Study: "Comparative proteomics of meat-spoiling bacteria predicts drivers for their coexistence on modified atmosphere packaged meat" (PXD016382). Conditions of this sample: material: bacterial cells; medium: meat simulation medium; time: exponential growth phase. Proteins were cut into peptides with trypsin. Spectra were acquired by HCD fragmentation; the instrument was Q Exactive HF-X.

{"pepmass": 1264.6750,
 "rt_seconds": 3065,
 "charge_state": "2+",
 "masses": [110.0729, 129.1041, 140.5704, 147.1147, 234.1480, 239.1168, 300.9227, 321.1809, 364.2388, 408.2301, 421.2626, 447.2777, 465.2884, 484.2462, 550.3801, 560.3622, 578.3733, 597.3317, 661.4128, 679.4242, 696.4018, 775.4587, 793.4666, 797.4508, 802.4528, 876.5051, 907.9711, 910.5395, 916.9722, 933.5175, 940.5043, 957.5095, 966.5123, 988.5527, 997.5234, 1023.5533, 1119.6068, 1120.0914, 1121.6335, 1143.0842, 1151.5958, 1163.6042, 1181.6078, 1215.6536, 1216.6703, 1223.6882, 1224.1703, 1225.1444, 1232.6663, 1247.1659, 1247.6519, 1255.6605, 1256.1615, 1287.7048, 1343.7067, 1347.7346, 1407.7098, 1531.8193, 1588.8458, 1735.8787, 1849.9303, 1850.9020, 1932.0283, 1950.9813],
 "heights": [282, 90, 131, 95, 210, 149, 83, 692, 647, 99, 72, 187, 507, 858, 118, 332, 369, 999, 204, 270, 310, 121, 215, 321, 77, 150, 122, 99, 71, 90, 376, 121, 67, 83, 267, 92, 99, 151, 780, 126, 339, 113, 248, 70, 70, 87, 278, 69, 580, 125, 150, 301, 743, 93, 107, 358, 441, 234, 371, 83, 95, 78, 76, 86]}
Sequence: ILHTLTNM[+15.9949]GPSPEPNLTVLYSSK
Certainty: very strong, 99%
Alternatives: none
Formula: C112H182N28O36S
Error: +14.3 ppm
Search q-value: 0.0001
Observed mass: 2527.335 Da
Ion assignments: y_5+ = 597.33 | y_4+ = 484.25 | y_10+ = 1121.63 | p-NH3++ = 1256.16 | y_3+ = 321.18 | b_3+ = 364.24 | y_11-H2O+ = 1232.67 | b_4+ = 465.29 | b_13+ = 1407.71 | b_8+ = 940.50 | y_15+ = 1588.85 | b_5+ = 578.37 | y_12+ = 1347.73 | y_21++ = 1151.60 | b_5-H2O+ = 560.36 | y_7+ = 797.45 | y_6+ = 696.40 | p-H2O++ = 1255.66 | Imm-H = 110.07 | b_6+ = 679.42 | b_9+ = 997.52 | b_11+ = 1181.61 | y_14+ = 1531.82 | b_7+ = 793.47 | y_2+ = 234.15 | b_6-H2O+ = 661.41 | b_4-H2O+ = 447.28 | b_8-CH4SO+ = 876.51 | int(HT) = 239.12 | y_21-NH3++ = 1143.08 | b_17-H2O++ = 907.97 | b_18-H2O++ = 957.51 | b_7-H2O+ = 775.46 | a_5+ = 550.38 | b_11-H2O+ = 1163.60 | b_13-CH4SO+ = 1343.71 | y_8+ = 910.54 | y_17+ = 1849.93 | y_1+ = 147.11 | y_1-H2O+ = 129.10 | y_18+ = 1950.98 | y_16+ = 1735.88 | b_18+ = 1932.03 | b_17++ = 916.97 | b_18++ = 966.51